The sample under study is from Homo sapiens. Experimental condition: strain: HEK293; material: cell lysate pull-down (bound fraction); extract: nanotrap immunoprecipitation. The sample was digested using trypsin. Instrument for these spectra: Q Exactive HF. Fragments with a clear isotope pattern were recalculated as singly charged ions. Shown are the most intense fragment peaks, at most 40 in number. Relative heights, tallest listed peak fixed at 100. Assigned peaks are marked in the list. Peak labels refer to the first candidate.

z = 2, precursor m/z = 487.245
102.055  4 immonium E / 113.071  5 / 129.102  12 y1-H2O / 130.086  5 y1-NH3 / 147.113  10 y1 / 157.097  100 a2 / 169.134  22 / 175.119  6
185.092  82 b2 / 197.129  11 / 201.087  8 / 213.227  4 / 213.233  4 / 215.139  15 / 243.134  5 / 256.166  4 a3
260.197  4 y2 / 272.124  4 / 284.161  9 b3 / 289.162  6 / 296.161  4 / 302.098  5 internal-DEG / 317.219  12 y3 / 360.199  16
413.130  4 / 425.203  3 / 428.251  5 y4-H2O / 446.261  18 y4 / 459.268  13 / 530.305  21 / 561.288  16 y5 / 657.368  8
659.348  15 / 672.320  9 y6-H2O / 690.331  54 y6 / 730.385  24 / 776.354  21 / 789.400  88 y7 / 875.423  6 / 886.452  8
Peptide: [Delta:H(2)C(2)]-SAVEDEGLK (55%)